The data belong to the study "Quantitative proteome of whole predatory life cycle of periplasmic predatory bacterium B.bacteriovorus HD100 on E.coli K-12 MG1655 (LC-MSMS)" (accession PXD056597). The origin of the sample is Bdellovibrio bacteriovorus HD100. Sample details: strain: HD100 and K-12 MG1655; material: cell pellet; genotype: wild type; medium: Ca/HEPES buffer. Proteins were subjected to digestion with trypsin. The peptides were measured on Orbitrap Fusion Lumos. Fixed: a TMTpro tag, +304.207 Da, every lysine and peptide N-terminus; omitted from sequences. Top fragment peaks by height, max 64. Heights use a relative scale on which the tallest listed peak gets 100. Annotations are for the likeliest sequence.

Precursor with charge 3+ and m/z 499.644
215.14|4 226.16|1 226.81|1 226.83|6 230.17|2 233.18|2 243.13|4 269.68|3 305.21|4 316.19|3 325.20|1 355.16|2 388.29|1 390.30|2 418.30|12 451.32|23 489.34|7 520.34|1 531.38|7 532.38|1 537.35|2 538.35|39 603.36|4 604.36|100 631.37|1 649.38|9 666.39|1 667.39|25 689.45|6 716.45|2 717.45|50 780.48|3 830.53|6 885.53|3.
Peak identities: 451.32 [y1] | 226.16 [y1++] | 538.35 [y2] | 269.68 [y2++] | 667.39 [y3] | 780.48 [y4] | 418.30 [b1] | 489.34 [b2] | 604.36 [b3] | 717.45 [b4] | 830.53 [b5] | 520.34 [y2-H2O] | 649.38 [y3-H2O] | 325.20 [y3-H2O++] | 390.30 [a1] | 689.45 [a4] | 215.14 [internal-LE-CO] | 243.13 [internal-LE] | 305.21 [tag ion]
Putative peptide: LADILESK
Match probability: 0.99
PTMs: only the fixed ones; Molecular formula: C55[13C]14H119N11[15N]4O20; Calculated monoisotopic mass: 1495.9107 Da; Bond coverage: 7 of 7; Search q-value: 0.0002; From protein: Fused isobutyryl-CoA mutase (icmF, Q6MLZ8); Neutral mass: 1495.910 Da